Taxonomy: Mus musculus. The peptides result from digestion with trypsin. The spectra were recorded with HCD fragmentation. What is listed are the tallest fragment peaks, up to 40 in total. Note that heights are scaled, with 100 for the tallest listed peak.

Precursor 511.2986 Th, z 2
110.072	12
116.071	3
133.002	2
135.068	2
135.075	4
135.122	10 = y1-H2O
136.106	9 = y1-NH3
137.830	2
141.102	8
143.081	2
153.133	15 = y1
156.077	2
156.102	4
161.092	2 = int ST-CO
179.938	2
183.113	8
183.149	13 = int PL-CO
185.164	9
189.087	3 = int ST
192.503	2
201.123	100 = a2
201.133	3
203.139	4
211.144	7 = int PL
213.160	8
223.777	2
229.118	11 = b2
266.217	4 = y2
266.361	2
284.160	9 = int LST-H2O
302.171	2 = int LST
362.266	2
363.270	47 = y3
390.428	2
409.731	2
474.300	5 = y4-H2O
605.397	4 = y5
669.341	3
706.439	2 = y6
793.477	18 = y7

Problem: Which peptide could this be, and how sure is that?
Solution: DLSTIEPLK[Label:13C(6)]
Estimated confidence: fairly confident, 95%
Not ruled out: none close